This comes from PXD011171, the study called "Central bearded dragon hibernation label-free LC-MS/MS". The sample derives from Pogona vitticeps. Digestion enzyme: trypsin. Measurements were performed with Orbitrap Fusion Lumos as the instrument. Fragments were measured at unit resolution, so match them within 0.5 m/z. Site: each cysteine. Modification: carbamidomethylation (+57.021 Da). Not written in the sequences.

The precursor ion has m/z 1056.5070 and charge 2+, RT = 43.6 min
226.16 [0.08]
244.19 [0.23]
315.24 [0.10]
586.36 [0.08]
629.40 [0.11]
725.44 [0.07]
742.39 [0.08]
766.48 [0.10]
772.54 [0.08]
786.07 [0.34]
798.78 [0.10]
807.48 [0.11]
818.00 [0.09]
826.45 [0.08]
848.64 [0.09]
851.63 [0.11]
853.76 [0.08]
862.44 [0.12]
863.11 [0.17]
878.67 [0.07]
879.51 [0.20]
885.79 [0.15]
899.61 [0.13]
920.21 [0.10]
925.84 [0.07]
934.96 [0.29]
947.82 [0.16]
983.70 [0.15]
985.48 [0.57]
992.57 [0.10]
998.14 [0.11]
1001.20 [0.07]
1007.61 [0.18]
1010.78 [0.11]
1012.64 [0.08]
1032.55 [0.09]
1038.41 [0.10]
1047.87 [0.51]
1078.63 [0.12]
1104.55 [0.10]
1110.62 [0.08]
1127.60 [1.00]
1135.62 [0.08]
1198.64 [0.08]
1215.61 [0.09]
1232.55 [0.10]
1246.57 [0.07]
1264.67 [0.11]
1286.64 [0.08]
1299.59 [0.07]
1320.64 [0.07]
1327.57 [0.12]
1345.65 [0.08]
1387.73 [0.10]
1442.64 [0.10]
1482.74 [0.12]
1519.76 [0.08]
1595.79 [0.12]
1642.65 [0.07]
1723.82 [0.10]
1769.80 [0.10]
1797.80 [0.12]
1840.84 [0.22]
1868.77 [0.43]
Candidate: ILEADKRGEDPYSCYAPK
Confidence: very high, 99%
Competing matches: none found
Precursor mass error: +0.0 ppm
Explained intensity: 50%
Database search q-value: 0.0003
From protein: Cytochrome c oxidase subunit 5B, mitochondrial (COX5B, A0ABM5G0W0)
Protein positions: 51-68
Species: Pogona vitticeps
Neutral mass: 2110.999 Da
Peak identities: 1127.60: b10, 985.48: y8, 1047.87: precursor-H2O++, 1868.77: b16, 786.07: y13++, 244.19: y2, 1840.84: a16, 983.70: b17++, 899.61: b15++, 1797.80: b15, 1442.64: y12, 1769.80: a15, 315.24: y3, 1387.73: b12, 818.00: b14++, 1110.62: b10-NH3, 1286.64: y11, 1012.64: b9, 226.16: y2-H2O, 826.45: b7, 725.44: y6